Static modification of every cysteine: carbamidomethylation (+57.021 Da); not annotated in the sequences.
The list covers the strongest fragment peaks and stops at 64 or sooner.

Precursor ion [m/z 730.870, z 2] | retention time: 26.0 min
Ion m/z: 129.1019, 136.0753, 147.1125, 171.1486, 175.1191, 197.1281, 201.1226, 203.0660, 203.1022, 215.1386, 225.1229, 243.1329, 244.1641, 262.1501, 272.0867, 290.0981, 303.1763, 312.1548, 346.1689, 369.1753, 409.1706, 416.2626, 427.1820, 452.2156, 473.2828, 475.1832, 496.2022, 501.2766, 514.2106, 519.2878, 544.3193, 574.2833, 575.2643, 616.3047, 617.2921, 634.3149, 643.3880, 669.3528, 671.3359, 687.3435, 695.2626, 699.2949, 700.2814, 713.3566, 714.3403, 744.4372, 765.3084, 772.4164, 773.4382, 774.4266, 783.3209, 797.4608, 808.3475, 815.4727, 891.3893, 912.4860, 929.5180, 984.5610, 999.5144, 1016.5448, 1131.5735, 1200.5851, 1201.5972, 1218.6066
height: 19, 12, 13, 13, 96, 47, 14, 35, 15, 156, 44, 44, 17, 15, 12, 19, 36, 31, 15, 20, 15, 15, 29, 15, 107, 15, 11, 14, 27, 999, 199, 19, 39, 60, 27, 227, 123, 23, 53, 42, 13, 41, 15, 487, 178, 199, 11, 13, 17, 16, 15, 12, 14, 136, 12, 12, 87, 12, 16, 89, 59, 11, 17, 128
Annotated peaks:
- y1, 175.1191
- a2, 215.1386
- b2-H2O, 225.1229
- b2, 243.1329
- int SDS-H2O, 272.0867
- int SDS, 290.0981
- y2, 303.1763
- b3-H2O, 312.1548
- y3, 416.2626
- b4-H2O, 427.1820
- y4, 473.2828
- b5-H2O, 514.2106
- y5, 544.3193
- y6, 643.3880
- b7-H2O, 699.2949
- b7-NH3, 700.2814
- y7, 744.4372
- y8-H2O, 797.4608
- y8, 815.4727
- y9-NH3, 912.4860
- y9, 929.5180
- y10-NH3, 999.5144
- y10, 1016.5448
- y11, 1131.5735
- y12-H2O, 1200.5851
- y12, 1218.6066
Candidate sequences: {"ELSDSNATVAGLQR": 0.99}
PTMs: none | Calculated mass: 1459.7267 Da | Intensity explained: 40% | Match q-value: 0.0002 | Neutral mass: 1459.725 Da | Order not shown by the fragments: E1-L2

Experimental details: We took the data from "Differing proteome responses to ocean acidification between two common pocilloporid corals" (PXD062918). The sample under study is from Stylophora pistillata. The study asks how two pocilloporid corals, Stylophora pistillata and Pocillopora damicornis, adjust their proteomes to ocean acidification. Colonies were kept for about two months in seawater at control (~480 ppm), moderate (~940 ppm) or high (~2800 ppm) pCO2, and whole-body tissue was analysed by label-free quantitative proteomics with three or more replicates per species and treatment. Experimental condition: material: whole body tissue; treatment: seawater pCO2 ~940 ppm; time: 62 days; medium: seawater at 28 C; method: Q Exactive HF, label-free. Digestion of the proteins employed trypsin. Fragmentation | HCD.